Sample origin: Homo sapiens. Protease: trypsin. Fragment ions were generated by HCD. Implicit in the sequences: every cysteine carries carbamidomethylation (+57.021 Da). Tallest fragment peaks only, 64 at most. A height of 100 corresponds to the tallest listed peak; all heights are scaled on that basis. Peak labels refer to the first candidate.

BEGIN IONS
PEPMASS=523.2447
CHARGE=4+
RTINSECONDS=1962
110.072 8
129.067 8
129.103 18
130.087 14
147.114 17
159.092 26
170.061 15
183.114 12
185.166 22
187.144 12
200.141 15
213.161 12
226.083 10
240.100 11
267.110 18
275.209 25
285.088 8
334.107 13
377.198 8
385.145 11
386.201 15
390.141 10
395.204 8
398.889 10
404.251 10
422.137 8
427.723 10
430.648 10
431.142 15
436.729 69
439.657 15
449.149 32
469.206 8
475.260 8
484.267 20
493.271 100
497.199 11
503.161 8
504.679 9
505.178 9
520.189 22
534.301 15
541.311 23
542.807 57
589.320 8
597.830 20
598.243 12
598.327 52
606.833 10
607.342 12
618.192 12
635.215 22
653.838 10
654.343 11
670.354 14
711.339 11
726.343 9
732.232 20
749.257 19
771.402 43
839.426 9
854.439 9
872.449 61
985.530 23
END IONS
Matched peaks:
| m/z | ion |
|---|---|
| 493.271 | y8++ |
| 436.729 | y7++ |
| 872.449 | y7+ |
| 542.807 | y9++ |
| 598.327 | y10-NH3++ |
| 771.402 | y6+ |
| 449.149 | b3+ |
| 159.092 | immonium W |
| 275.209 | y2+ |
| 985.530 | y8+ |
| 541.311 | y4+ |
| 635.215 | b5+ |
| 185.166 | int(VL-CO) |
| 520.189 | b4+ |
| 484.267 | y8-H2O++ |
| 732.232 | b6-NH3+ |
| 597.830 | y10-H2O++ |
| 749.257 | b6+ |
| 129.103 | y1-H2O+ |
| 267.110 | int(EH) |
| 147.114 | y1+ |
| 386.201 | y6++ |
| 431.142 | b3-H2O+ |
| 670.354 | y5+ |
| 130.087 | y1-NH3+ |
| 334.107 | int(DM[Oxidation]A) |
| 213.161 | int(VL) |
| 497.199 | int(TEHE) |
| 404.251 | y3+ |
| 427.723 | y7-H2O++ |
| 606.833 | y10++ |
| 854.439 | y7-H2O+ |
| 377.198 | y6-H2O++ |
| 110.072 | immonium H |
| 395.204 | int(HEK) |
| 469.206 | int(TTEH) |
Candidate peptides:
  WDM[Oxidation]ADNEQVLTTEHEKK (99%)
PTMs: oxidation on M3 | Molecular formula: C88H136N24O33S | Monoisotopic mass: 2088.9422 Da | Intensity explained: 74% | Cleavages seen: 14 of 16 | Protein's organism: Homo sapiens | Stretches of unproven order: W1-M3